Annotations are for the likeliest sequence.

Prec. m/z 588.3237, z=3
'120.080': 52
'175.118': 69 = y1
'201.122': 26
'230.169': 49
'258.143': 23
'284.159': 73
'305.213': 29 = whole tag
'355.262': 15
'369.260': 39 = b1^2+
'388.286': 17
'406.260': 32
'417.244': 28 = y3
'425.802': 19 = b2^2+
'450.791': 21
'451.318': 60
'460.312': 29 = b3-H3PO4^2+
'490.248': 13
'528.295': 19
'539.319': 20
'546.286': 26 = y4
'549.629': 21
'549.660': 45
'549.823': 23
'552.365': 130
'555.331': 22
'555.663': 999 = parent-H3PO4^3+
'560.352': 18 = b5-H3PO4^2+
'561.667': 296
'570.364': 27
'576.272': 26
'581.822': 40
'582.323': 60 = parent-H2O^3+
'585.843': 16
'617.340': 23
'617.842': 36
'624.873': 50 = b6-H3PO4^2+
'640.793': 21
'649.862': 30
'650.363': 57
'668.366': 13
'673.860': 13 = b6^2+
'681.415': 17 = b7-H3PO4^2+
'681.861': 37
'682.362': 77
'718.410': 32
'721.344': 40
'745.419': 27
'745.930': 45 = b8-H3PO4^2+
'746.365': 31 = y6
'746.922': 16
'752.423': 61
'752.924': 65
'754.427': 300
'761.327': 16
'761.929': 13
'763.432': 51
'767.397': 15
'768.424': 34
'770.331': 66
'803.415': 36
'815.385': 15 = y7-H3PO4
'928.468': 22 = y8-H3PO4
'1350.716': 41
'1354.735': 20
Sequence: [+304.2071]-K[+304.2071]LS[+79.9663]AEELER
Estimated probability: 95%
Close rivals: n/a
Molecular formula: C61[13C]14H130N15[15N]4O26P
Matched intensity: 41%
Bonds covered: 6 of 8
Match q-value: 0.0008
Order taken from the database: A4-E5, L7-E8

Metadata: Experimental condition: fraction: 5. Digest: trypsin. Fragmentation | HCD.